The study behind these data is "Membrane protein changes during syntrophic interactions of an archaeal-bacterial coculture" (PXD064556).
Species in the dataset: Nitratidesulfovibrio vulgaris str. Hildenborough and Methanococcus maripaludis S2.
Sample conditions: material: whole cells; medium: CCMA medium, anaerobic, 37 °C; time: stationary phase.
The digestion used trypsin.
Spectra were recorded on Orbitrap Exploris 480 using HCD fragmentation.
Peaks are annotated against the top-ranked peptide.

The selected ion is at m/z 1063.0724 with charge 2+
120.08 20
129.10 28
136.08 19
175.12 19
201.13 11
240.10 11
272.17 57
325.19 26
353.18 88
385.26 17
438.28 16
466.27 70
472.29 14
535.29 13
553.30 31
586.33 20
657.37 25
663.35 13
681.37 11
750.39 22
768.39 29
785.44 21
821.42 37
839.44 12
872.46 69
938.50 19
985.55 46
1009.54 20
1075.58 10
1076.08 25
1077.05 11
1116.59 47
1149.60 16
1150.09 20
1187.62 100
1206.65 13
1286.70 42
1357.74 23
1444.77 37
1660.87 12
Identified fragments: y1+ at 175.12 | y2+ at 272.17 | y3+ at 385.26 | y4+ at 472.29 | y5+ at 586.33 | y6+ at 657.37 | y7+ at 785.44 | y8+ at 872.46 | y9+ at 985.55 | y10+ at 1116.59 | y11+ at 1187.62 | y12+ at 1286.70 | y13+ at 1357.74 | y14+ at 1444.77 | b2+ at 240.10 | b3+ at 353.18 | b4+ at 466.27 | b5+ at 553.30 | b6+ at 681.37 | b7+ at 768.39 | b8+ at 839.44 | b9+ at 938.50 | b10+ at 1009.54 | b5-H2O+ at 535.29 | b6-H2O+ at 663.35 | b7-H2O+ at 750.39 | b8-H2O+ at 821.42 | a3+ at 325.19 | a4+ at 438.28 | int LS at 201.13
Match: [Gln->pyro-Glu]-QQILSQSAVAMLSQANSLPR, 90%
Mass error: +14.3 ppm | Bonds covered: 18 of 19 | Protein match: Flagellin (DVU_2082, Q72AB5) | Residues: 270-289 | Species: Nitratidesulfovibrio vulgaris | Residues the ladder does not order: Q1-Q2